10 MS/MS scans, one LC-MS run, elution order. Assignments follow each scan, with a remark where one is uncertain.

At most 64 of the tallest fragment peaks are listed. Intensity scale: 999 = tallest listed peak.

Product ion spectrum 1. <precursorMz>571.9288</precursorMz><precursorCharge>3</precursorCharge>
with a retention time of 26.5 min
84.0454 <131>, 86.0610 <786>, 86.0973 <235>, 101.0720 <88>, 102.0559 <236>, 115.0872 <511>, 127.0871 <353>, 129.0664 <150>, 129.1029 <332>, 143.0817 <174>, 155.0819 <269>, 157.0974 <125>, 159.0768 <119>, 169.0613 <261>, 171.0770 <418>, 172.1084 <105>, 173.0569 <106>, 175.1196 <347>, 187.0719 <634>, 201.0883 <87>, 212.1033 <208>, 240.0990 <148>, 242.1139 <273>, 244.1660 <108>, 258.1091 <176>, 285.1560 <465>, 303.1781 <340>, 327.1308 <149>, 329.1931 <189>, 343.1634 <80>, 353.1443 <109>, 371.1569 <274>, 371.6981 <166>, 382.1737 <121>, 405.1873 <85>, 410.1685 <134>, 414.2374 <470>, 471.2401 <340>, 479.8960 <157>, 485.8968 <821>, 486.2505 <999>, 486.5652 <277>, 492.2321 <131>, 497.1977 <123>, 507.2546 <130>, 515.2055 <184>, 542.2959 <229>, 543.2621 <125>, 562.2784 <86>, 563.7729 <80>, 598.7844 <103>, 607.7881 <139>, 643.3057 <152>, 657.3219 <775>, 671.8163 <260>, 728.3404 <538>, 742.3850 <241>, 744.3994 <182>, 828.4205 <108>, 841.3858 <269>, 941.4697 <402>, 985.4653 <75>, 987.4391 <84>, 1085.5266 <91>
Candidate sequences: {"EGSPGAEGSAGRDGSPGPK as its M+1 isotope": "fairly confident"}
Molecular formula: C68H109N23O29
Matched peaks: 84.0454 [Imm-E-H2O], 102.0559 [a_1], 129.1029 [y_1-H2O], 159.0768 [a_2], 169.0613 [b_2-H2O], 187.0719 [b_2], 242.1139 [internal-GSP], 244.1660 [y_2], 258.1091 [internal-GAE], 353.1443 [b_4-H2O], 371.1569 [b_4], 410.1685 [b_5-H2O], 471.2401 [y_10(2+)], 542.2959 [y_6], 543.2621 [y_12(2+)], 598.7844 [y_13-H2O(2+)], 607.7881 [y_13(2+)], 643.3057 [y_14(2+)], 657.3219 [y_7], 671.8163 [y_15(2+)], 941.4697 [y_10], 1085.5266 [y_12]

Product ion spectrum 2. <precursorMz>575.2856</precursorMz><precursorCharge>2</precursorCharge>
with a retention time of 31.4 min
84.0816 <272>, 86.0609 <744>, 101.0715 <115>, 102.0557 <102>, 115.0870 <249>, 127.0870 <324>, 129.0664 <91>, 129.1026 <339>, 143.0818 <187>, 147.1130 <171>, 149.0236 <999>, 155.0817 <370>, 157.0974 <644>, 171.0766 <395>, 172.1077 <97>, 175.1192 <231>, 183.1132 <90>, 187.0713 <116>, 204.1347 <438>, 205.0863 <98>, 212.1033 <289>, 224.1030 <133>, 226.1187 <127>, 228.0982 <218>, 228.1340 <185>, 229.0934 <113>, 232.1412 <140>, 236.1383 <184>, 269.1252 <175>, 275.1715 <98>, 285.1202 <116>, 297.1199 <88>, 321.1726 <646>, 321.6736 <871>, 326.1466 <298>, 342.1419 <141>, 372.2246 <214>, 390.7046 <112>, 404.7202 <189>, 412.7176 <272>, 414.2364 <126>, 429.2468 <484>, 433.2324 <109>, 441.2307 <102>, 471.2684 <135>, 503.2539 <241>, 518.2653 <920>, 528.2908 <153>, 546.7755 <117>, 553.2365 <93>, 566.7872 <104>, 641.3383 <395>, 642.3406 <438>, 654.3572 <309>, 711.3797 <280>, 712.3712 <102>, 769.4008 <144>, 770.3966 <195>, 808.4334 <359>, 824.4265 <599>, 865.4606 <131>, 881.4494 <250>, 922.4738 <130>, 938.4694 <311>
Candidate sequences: {"GGPGGP(ox)GPQGPAGK": "tentative", "GGP(ox)GGPGPQGPAGK": "doubtful"}
These differ only in where the modification sits.
Matched peaks (best match): 84.0816 [Imm-K-NH3], 101.0715 [Imm-Q], 129.1026 [y_1-H2O], 147.1130 [y_1], 204.1347 [y_2], 212.1033 [b_3], 226.1187 [internal-GPA], 228.0982 [internal-GGP(ox)], 269.1252 [b_4], 275.1715 [y_3], 285.1202 [internal-GGP(ox)G], 326.1466 [b_5], 372.2246 [y_4], 412.7176 [y_9(2+)], 429.2468 [y_5], 441.2307 [y_10(2+)], 518.2653 [y_12(2+)], 546.7755 [y_13(2+)], 654.3572 [y_7], 711.3797 [y_8], 824.4265 [y_9], 881.4494 [y_10], 938.4694 [y_11]

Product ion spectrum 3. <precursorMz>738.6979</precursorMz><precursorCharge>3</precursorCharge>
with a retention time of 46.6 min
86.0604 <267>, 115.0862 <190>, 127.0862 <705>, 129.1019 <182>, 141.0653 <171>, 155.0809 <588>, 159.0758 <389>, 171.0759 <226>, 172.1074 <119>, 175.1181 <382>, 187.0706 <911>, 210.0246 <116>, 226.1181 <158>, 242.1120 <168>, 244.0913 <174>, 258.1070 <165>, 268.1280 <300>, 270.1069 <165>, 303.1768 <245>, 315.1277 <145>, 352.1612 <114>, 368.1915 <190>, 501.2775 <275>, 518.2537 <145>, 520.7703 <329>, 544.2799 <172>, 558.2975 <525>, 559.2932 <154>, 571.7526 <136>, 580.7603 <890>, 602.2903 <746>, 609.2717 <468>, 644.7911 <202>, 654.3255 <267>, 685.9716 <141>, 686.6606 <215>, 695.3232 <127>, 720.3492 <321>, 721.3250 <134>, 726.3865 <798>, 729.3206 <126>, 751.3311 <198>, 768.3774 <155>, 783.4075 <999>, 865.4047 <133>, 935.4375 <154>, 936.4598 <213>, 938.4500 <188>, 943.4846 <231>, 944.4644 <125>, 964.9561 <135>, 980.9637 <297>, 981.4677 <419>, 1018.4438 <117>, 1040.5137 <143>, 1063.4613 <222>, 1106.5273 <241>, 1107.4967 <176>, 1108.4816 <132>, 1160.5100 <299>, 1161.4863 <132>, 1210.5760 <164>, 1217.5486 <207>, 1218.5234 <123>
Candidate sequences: {"VGPP(ox)GPSGNAGPP(ox)GPP(ox)GPAGKEGSK": "doubtful"}
Matched peaks: 129.1019 [a_2], 520.7703 [y_11(2+)], 654.3255 [y_14(2+)], 943.4846 [y_10], 980.9637 [y_22(2+)], 981.4677 [y_22(2+)+i]

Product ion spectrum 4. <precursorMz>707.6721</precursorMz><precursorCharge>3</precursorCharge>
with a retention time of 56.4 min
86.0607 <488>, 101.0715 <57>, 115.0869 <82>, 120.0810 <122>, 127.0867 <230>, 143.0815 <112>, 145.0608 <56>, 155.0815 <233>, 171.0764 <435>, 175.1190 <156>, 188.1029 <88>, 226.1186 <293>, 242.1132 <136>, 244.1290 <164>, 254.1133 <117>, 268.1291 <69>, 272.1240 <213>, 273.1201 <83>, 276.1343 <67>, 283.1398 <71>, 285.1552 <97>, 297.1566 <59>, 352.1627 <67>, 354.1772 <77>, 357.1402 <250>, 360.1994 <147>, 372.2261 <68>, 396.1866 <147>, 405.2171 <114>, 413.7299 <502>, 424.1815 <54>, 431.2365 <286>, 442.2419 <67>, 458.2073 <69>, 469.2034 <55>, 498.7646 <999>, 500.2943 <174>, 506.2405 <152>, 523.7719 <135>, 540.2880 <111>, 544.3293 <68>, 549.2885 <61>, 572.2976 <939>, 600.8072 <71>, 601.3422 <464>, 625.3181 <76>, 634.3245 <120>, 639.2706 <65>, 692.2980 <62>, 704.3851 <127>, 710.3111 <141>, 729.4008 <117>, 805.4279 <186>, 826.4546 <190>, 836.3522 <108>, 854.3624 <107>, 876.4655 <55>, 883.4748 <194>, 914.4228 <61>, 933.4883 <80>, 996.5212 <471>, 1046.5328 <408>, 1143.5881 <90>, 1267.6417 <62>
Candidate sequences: {"GSPGSDGPAGAP(ox)GTP(ox)GPQGIAGQR": "leaning"}
Matched peaks: 101.0715 [Imm-Q], 127.0867 [internal-PG-CO], 143.0815 [internal-P(ox)G-CO], 145.0608 [b_2], 155.0815 [internal-PG], 171.0764 [internal-P(ox)G], 175.1190 [y_1], 226.1186 [internal-PQ], 242.1132 [b_3], 254.1133 [internal-P(ox)GT-H2O], 268.1291 [internal-P(ox)GP], 272.1240 [internal-P(ox)GT], 283.1398 [internal-GPQ], 297.1566 [internal-PAGA], 357.1402 [internal-PGSD], 360.1994 [y_3], 396.1866 [internal-P(ox)GPQ], 405.2171 [y_8-NH3(2+)], 413.7299 [y_8(2+)], 431.2365 [y_4], 442.2419 [y_9(2+)], 498.7646 [y_10(2+)], 540.2880 [y_11-H2O(2+)], 549.2885 [y_11(2+)], 601.3422 [y_6], 625.3181 [y_13-H2O(2+)], 634.3245 [y_13(2+)], 729.4008 [y_7], 826.4546 [y_8], 836.3522 [b_11-H2O], 854.3624 [b_11], 883.4748 [y_9], 996.5212 [y_10], 1267.6417 [y_13]

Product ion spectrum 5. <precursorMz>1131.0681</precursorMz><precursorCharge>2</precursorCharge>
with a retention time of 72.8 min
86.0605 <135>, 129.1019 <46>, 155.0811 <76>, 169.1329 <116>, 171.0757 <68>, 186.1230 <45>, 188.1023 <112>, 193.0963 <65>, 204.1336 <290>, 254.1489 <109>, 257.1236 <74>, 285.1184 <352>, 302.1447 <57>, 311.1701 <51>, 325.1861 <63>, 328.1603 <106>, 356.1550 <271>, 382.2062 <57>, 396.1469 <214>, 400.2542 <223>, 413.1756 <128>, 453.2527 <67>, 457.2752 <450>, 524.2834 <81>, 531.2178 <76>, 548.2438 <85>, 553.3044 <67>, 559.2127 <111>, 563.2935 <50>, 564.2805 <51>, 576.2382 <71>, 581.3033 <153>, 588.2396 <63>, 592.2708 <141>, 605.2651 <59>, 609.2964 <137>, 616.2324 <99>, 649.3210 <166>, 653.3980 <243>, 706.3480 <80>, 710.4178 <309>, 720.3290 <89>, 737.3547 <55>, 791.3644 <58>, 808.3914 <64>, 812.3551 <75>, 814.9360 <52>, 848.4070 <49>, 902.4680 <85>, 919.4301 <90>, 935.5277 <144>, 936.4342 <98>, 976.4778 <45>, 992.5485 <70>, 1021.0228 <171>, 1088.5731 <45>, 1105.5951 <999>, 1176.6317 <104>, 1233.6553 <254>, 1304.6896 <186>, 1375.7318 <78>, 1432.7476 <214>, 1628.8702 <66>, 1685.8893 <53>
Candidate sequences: {"GYP(ox)GNAGPVGAAGAP(ox)GPQGPVGPVGK": "leaning"}
Matched peaks: 129.1019 [y_1-H2O], 155.0811 [internal-GP], 171.0757 [internal-P(ox)G], 186.1230 [y_2-H2O], 193.0963 [a_2], 204.1336 [y_2], 254.1489 [internal-GPV], 257.1236 [internal-GAAG], 285.1184 [internal-P(ox)GN], 311.1701 [internal-GPVG], 325.1861 [internal-AGPV], 356.1550 [internal-P(ox)GNA], 382.2062 [internal-QGPV], 400.2542 [y_4], 413.1756 [internal-P(ox)GNAG], 457.2752 [y_5], 548.2438 [a_6], 559.2127 [b_6-NH3], 576.2382 [b_6], 616.2324 [b_7-NH3], 653.3980 [y_7], 710.4178 [y_8], 812.3551 [b_9-NH3], 814.9360 [y_19(2+)], 935.5277 [y_10], 992.5485 [y_11], 1021.0228 [y_24(2+)], 1088.5731 [y_12-NH3], 1105.5951 [y_12], 1176.6317 [y_13], 1233.6553 [y_14], 1304.6896 [y_15], 1375.7318 [y_16], 1432.7476 [y_17], 1628.8702 [y_19], 1685.8893 [y_20]

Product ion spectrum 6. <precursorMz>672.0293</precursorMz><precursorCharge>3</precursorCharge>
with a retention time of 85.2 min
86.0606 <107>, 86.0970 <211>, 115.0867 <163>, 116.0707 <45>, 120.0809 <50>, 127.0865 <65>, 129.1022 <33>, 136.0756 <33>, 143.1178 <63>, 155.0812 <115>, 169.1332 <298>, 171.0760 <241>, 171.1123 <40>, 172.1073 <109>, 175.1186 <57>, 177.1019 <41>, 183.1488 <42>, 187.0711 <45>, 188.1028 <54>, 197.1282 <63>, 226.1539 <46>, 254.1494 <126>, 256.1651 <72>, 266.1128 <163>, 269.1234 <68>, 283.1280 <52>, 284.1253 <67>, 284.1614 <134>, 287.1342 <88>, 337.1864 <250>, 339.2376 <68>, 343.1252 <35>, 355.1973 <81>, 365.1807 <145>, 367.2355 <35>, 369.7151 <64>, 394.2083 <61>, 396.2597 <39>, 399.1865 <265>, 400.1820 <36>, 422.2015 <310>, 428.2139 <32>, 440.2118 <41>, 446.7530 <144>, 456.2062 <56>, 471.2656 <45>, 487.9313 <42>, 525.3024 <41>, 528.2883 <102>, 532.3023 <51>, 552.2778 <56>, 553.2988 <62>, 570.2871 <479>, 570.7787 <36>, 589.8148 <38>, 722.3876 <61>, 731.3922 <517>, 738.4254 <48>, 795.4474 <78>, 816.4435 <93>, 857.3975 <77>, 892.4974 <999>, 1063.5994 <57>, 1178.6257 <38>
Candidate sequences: {"EGPAGLPGIDGRPGPIGPAGAR as its M+2 isotope": "fairly confident"}
Molecular formula: C87H142N28O27
Matched peaks: 86.0970 [Imm-L/I], 175.1186 [y_1], 187.0711 [b_2], 266.1128 [b_3-H2O], 284.1253 [b_3], 369.7151 [y_8(2+)], 440.2118 [internal-PGIDG], 446.7530 [y_10(2+)], 471.2656 [y_5], 528.2883 [y_6], 552.2778 [b_12-NH3(2+)], 738.4254 [y_8], 795.4474 [y_9], 892.4974 [y_10]

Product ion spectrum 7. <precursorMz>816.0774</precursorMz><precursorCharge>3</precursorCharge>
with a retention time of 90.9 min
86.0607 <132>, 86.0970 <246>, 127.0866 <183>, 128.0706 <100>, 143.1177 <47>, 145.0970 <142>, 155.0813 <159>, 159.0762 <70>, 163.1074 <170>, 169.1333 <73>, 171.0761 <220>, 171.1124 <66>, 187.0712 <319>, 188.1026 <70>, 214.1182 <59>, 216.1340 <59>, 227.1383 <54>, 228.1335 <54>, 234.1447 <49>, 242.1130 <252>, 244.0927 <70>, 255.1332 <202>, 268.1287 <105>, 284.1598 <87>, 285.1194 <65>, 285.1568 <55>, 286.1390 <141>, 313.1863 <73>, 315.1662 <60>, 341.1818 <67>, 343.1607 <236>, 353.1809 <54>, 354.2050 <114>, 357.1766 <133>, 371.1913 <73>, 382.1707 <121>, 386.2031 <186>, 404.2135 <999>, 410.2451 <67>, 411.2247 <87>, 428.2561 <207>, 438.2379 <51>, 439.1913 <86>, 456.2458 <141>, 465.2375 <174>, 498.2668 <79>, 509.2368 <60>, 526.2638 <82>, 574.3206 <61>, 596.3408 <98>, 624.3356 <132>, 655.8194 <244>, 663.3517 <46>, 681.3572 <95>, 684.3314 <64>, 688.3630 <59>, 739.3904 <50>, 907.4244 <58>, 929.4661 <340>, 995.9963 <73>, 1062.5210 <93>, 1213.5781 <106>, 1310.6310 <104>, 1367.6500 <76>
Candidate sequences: not identified

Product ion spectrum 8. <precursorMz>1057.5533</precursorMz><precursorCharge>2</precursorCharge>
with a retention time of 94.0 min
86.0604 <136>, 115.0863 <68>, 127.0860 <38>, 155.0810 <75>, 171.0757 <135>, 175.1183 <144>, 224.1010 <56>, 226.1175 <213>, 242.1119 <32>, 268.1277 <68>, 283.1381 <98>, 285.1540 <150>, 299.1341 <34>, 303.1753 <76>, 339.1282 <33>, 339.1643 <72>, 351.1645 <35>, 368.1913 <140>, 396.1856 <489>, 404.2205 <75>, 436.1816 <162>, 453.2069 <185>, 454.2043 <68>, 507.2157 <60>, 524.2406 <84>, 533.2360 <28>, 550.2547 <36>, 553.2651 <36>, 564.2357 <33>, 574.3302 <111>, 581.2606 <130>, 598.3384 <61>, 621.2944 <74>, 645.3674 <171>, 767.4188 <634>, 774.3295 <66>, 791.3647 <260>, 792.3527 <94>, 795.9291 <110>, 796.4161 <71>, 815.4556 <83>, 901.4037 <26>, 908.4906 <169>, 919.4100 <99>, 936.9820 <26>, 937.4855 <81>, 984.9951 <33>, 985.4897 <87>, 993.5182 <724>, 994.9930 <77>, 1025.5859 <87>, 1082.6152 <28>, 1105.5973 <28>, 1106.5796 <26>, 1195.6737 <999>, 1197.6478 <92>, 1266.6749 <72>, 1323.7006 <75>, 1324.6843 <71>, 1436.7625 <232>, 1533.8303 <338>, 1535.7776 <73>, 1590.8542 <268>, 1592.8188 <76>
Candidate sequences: {"GSPGPQGPP(ox)GAP(ox)GPLGIAGITGAR": "leaning"}
Matched peaks: 127.0860 [internal-PG-CO], 155.0810 [internal-PG], 171.0757 [internal-P(ox)G], 175.1183 [y_1], 224.1010 [b_3-H2O], 226.1175 [internal-PQ], 242.1119 [b_3], 268.1277 [internal-GPP(ox)], 283.1381 [internal-GPQ], 299.1341 [b_4], 303.1753 [y_3], 339.1643 [internal-SPGP], 368.1913 [a_5], 396.1856 [b_5], 404.2205 [y_4], 507.2157 [b_6-NH3], 524.2406 [b_6], 550.2547 [internal-PQGPP(ox)G], 564.2357 [b_7-NH3], 574.3302 [y_6], 581.2606 [b_7], 598.3384 [y_13(2+)], 645.3674 [y_7], 767.4188 [y_17(2+)], 774.3295 [b_9-NH3], 791.3647 [b_9], 795.9291 [y_18(2+)], 815.4556 [y_9], 901.4037 [b_11-H2O], 908.4906 [y_20(2+)], 919.4100 [b_11], 936.9820 [y_21(2+)], 1082.6152 [y_12], 1195.6737 [y_13], 1436.7625 [y_16], 1533.8303 [y_17], 1590.8542 [y_18]

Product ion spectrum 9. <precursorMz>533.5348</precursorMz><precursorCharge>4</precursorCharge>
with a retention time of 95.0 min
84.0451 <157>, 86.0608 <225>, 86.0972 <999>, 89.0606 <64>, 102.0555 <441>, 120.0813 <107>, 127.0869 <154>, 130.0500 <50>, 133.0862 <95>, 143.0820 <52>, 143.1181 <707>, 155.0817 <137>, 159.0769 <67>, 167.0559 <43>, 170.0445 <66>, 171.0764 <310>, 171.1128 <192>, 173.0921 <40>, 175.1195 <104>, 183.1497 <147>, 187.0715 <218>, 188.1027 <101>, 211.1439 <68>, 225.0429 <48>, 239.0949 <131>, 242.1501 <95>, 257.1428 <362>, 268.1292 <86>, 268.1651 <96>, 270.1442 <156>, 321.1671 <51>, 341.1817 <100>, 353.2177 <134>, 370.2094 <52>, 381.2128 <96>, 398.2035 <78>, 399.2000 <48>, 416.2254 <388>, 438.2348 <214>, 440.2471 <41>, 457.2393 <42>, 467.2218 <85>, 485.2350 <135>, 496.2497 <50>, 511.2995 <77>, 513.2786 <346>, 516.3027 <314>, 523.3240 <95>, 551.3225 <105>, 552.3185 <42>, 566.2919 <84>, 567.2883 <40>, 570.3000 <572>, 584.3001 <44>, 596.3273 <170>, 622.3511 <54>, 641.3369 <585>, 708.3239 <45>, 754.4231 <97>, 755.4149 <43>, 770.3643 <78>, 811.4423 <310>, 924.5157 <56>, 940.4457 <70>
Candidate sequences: {"GLP(ox)GVAGSVGEP(ox)GPLGIAGPP(ox)GAR": "leaning"}
Matched peaks: 84.0451 [Imm-E-H2O], 86.0972 [Imm-L/I], 102.0555 [Imm-E], 127.0869 [internal-GP-CO], 143.0820 [internal-P(ox)G-CO], 143.1181 [a_2], 155.0817 [internal-GP], 159.0769 [internal-GE-CO], 171.0764 [internal-P(ox)G], 171.1128 [b_2], 175.1195 [y_1], 183.1497 [internal-PL-CO], 187.0715 [internal-GE], 211.1439 [internal-PL], 242.1501 [internal-GIA], 257.1428 [y_5(2+)], 268.1292 [internal-P(ox)GP], 268.1651 [internal-GPL], 270.1442 [internal-P(ox)GV], 341.1817 [b_4], 381.2128 [internal-P(ox)GPL], 398.2035 [internal-P(ox)GVAG], 399.2000 [y_4-NH3], 416.2254 [y_4], 438.2348 [internal-P(ox)GPLG], 440.2471 [b_5], 485.2350 [internal-P(ox)GVAGS], 496.2497 [y_5-NH3], 513.2786 [y_5], 551.3225 [internal-P(ox)GPLGI], 570.3000 [y_6], 596.3273 [y_13(2+)], 641.3369 [y_7]

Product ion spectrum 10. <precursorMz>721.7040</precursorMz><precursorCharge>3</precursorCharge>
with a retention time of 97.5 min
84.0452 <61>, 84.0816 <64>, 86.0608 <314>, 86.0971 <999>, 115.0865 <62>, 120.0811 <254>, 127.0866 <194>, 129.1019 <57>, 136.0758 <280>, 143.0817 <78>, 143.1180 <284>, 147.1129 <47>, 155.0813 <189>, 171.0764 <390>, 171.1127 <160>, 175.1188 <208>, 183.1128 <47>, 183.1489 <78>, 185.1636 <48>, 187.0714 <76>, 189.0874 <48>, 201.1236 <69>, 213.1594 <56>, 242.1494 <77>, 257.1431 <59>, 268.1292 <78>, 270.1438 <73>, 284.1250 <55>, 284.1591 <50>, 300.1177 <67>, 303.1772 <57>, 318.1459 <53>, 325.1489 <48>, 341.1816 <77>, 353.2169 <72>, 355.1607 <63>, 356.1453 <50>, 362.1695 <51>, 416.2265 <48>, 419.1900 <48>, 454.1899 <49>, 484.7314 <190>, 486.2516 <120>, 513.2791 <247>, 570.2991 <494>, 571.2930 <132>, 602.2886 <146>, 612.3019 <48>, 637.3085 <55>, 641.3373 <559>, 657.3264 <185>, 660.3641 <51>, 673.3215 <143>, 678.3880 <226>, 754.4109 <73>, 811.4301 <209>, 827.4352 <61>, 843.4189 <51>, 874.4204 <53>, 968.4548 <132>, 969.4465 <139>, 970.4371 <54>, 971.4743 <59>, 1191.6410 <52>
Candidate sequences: {"GLP(ox)GVSGSVGEP(ox)GPLGISGPP(ox)GAR": "doubtful", "GLPGVSGSVGEP(ox)GP(ox)LGISGPP(ox)GAR": "doubtful"}
These differ only in where the modification sits.
Matched peaks (best match): 84.0452 [Imm-E-H2O], 86.0971 [Imm-L/I], 143.1180 [a_2], 171.1127 [b_2], 175.1188 [y_1], 257.1431 [y_5(2+)], 268.1292 [internal-P(ox)GP], 270.1438 [internal-P(ox)GV], 284.1591 [b_3], 300.1177 [internal-GEP(ox)], 303.1772 [y_3], 325.1489 [internal-GPP(ox)G], 341.1816 [b_4], 355.1607 [internal-SGPP(ox)], 416.2265 [y_4], 513.2791 [y_5], 570.2991 [y_6], 657.3264 [y_7], 827.4352 [b_10]

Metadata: The study tests a low-invasive bone sampling method using dermatological skin tape-discs, compared with bag, eraser, swab, buffer and destructive sampling, for collagen-based taxonomic identification of archaeological and paleontological bones. Bone micro-powder is digested and analysed by MALDI FTICR MS and LC-MS/MS. Sample conditions: material: bone. The proteins were cleaved with trypsin. Source instrument: Q Exactive Plus.